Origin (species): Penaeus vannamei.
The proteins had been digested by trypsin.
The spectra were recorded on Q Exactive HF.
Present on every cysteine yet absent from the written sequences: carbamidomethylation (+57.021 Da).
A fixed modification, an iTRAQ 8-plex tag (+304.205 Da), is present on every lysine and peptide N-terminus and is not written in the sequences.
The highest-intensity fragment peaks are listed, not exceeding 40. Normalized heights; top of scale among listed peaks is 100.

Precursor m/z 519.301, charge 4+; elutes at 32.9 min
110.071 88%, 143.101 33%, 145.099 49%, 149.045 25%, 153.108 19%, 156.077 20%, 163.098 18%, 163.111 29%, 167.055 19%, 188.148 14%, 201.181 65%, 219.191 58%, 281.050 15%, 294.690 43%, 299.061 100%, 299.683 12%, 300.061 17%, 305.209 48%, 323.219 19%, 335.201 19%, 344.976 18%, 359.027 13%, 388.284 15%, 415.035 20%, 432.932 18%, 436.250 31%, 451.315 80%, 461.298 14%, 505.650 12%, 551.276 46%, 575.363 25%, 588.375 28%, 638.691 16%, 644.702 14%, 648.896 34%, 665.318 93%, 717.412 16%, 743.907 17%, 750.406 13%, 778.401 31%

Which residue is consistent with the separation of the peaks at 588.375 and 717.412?
The difference is 129.037, which corresponds to glutamate (E), residue mass 129.043.

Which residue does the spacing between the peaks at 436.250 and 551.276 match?
The peaks are 115.026 apart, matching aspartate (D) with residue mass 115.027.

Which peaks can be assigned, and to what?
110.071 [Imm-H], 294.690 [y2²⁺], 305.209 [cleaved tag], 432.932 [y5³⁺], 436.250 [b1], 451.315 [y1], 551.276 [b2], 575.363 [y4²⁺], 588.375 [y2], 648.896 [y5²⁺], 665.318 [b3], 717.412 [y3], 743.907 [b7²⁺], 750.406 [a4], 778.401 [b4]

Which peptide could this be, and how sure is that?
MDNIFKEHK
Posterior probability: 99%